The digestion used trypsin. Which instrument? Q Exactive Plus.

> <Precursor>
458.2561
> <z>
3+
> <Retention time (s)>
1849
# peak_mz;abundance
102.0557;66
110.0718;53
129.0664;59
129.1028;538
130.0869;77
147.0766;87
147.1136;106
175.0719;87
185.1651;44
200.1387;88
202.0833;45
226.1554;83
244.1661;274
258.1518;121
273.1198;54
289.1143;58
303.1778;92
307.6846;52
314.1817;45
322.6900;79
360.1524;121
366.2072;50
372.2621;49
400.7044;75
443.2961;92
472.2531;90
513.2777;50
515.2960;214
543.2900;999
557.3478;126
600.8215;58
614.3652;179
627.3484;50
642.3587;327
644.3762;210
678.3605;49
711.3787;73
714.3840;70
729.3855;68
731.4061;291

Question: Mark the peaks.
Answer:
* 147.1136 = y1
* 244.1661 = y2
* 372.2621 = y3
* 443.2961 = y4
* 557.3478 = y5
* 644.3762 = y6
* 322.6900 = y6++
* 731.4061 = y7
* 366.2072 = y7++
* 472.2531 = b4
* 543.2900 = b5
* 642.3587 = b6
* 729.3855 = b7
* 129.1028 = y1-H2O
* 130.0869 = y1-NH3
* 226.1554 = y2-H2O
* 627.3484 = y6-NH3
* 714.3840 = y7-NH3
* 711.3787 = b7-H2O
* 515.2960 = a5
* 614.3652 = a6
* 147.0766 = int. SS-CO
* 175.0719 = int. SS
* 200.1387 = int. AK
* 202.0833 = int. SN
* 273.1198 = int. SNA
* 289.1143 = int. SSN
* 314.1817 = int. NAK
* 360.1524 = int. SSNA

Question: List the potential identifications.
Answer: LRDSAVSSNAKPK (99%)

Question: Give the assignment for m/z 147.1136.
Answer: The peak at m/z 147.1136 comes from y1, that is, the last residue (K), charge 1+.

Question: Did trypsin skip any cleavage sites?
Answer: n = 1; after R2.

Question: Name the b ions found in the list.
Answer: b4, b5, b6 and b7.